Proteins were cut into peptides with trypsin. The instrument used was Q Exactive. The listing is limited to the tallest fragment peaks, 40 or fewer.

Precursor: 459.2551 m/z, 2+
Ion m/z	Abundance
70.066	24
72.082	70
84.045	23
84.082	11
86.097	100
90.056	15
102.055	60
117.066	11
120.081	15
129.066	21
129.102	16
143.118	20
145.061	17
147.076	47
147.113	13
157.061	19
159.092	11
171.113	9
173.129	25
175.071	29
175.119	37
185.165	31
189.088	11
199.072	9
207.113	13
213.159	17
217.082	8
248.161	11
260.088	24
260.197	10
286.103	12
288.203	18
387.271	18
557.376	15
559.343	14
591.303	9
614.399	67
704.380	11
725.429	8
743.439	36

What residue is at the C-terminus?
Arginine, written R.

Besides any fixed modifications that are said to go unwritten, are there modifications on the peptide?
None to report.

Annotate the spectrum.
y(1) +R at 175.119, y(2) +L at 288.203, y(3) +V at 387.271, y(5) +GL at 557.376, y(6) +G at 614.399, y(7) +E at 743.439, b(2) +SS at 175.071, y(7)-H2O at 725.429, b(2)-H2O at 157.061, b(3)-H2O at 286.103, a(2) at 147.076, internal GL-CO at 143.118, internal GL at 171.113, internal LV-CO at 185.165, internal SE-CO at 189.088, internal SE-H2O at 199.072, internal LV at 213.159, internal SE at 217.082, imm V at 72.082, imm E-H2O at 84.045, imm L/I at 86.097, imm E at 102.055

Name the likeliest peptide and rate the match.
1) SSEGGLVLR, 99%

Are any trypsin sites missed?
No site was missed.

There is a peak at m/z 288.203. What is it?
Ion y(2) is the peak at m/z 288.203: the last 2 residues (LR), charge 1+.

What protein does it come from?
Methyl accepting chemotaxis protein (MXAN_3668, Q1D668), residues 112 to 120.